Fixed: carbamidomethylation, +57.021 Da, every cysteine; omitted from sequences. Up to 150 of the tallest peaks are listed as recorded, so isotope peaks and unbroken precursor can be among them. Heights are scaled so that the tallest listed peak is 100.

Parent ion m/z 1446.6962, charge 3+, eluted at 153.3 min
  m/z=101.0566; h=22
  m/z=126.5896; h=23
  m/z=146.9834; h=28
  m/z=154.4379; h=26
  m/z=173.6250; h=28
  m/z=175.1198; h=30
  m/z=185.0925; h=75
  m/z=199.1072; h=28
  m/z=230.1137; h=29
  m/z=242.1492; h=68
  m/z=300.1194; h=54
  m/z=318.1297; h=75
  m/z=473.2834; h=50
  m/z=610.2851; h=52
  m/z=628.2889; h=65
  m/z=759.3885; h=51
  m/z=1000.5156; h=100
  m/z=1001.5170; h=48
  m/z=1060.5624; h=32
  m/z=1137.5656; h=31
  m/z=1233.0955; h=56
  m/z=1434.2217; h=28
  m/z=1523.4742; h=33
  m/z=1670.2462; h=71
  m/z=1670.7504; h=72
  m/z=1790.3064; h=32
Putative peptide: TTDVTGAIQLPEGTEMVM[Oxidation]PGDNVEMNVELIHPIAMDQGLR (unlikely, 25%); or TTDVTGAIQLPEGTEMVMPGDNVEM[Oxidation]NVELIHPIAMDQGLR (unlikely, 15%); or TTDVTGAIQLPEGTEM[Oxidation]VMPGDNVEMNVELIHPIAMDQGLR (unlikely, 15%); or anything else (possible, 45%)
Observed mass: 4337.067 Da
Marked peaks (top candidate): 175.1198 y1, 185.0925 b2-H2O, 230.1137 int(TGA), 242.1492 int(IQ), 300.1194 b3-H2O, 318.1297 b3, 473.2834 y4, 628.2889 b7-H2O, 759.3885 b8

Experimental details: Digested with trypsin. The mass spectrometer used was Q Exactive, with HCD as the fragmentation method.